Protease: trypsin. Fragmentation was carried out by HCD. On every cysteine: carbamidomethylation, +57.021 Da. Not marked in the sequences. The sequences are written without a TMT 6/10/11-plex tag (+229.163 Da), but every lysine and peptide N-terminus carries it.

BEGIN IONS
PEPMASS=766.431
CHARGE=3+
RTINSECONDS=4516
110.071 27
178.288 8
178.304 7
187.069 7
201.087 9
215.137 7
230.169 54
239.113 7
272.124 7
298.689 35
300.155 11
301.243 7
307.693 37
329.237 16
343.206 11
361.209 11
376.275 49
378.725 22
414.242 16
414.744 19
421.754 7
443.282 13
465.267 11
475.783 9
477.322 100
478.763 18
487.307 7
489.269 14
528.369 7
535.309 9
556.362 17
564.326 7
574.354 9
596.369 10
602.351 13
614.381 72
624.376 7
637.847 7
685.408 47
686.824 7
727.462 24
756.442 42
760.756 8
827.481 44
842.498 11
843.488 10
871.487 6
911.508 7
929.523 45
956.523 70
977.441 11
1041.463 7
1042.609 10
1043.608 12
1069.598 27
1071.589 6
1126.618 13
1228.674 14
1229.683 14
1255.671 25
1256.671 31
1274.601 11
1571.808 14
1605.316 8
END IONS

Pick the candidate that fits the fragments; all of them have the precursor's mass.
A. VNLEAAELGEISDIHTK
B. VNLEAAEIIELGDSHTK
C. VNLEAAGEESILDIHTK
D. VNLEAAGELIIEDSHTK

Select A (VNLEAAELGEISDIHTK). How many b and y ions match? 21 for A, 13 for B, 13 for C and 11 for D.

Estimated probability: 99%
Ion assignments:
mz,ion
110.07,immonium H
187.07,internal-GE
201.09,internal-EA
230.17,tag ion
239.11,internal-HT
272.12,internal-EAA
298.69,y3-H2O++
300.16,internal-ELG
301.24,a1
307.69,y3++
329.24,b1
376.28,y1
421.75,y5++
443.28,b2
465.27,y6++
477.32,y2
528.37,a3
556.36,b3
596.37,y3-H2O
614.38,y3
685.41,b4
727.46,y4
756.44,b5
760.76,precursor-NH3+++
827.48,b6
842.50,y5
911.51,y6-H2O
929.52,y6
956.52,b7
1042.61,y7
1043.61,y7 iso1
1069.60,b8
1126.62,b9
1228.67,y9
1229.68,y9 iso1
1255.67,b10
1256.67,b10 iso1